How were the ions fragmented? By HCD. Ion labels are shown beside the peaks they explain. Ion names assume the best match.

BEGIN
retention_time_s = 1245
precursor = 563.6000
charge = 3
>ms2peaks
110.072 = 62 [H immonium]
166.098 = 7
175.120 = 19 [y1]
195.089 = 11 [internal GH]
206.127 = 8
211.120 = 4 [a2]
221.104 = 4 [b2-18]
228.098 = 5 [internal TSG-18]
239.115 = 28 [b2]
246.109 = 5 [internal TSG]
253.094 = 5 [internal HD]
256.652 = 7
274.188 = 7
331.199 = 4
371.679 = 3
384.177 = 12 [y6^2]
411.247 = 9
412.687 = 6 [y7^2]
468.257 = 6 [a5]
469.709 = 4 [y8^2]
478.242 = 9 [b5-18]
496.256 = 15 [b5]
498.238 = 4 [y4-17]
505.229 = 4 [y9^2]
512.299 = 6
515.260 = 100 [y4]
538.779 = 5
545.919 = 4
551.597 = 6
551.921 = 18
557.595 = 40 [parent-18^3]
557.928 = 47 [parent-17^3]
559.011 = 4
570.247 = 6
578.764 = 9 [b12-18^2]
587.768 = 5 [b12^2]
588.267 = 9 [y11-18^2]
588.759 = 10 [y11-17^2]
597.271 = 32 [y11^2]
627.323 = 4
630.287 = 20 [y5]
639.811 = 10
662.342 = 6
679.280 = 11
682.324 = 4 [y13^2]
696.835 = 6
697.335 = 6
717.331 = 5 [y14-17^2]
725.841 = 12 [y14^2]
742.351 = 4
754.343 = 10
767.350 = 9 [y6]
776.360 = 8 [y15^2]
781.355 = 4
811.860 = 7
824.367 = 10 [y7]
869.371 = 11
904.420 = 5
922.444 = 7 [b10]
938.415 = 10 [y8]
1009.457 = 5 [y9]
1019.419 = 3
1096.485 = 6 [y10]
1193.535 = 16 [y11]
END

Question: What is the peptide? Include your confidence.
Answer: HTSGLPSANGHDPQDR [99%]

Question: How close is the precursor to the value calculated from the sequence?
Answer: Calculation gives m/z 563.5960, hence an error of +7.0 ppm.

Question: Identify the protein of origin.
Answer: Voltage-dependent L-type calcium channel subunit beta-3 (CACNB3, P54284), residues 443 to 458.